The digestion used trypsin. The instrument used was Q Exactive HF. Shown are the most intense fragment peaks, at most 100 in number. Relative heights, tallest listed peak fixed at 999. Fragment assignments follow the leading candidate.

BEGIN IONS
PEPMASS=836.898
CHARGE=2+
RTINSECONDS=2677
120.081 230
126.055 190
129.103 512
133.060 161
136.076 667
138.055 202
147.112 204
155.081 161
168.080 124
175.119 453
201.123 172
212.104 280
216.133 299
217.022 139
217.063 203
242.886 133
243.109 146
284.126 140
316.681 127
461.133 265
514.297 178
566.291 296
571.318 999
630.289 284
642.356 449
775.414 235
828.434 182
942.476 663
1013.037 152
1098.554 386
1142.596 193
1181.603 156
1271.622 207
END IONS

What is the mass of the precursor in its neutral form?
It comes to 1671.781 Da, via (m/z − 1.00728) × 2.

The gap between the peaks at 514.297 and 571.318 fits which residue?
The gap amounts to 57.021; the matching residue is glycine (G) at residue mass 57.021.

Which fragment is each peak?
y1: 175.119
y4: 514.297
y5: 571.318
y6: 642.356
y7: 828.434
y8: 942.476
y11-CH4SO: 1181.603

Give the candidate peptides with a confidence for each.
ANNQM(+15.99)GVNWAGPIER (confidence 99%)

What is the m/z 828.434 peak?
mz=828.434; ion=y7; description=the last 7 residues (WAGPIER), charge 1+

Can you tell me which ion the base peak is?
m/z 571.318 is y5: the last 5 residues (GPIER), charge 1+.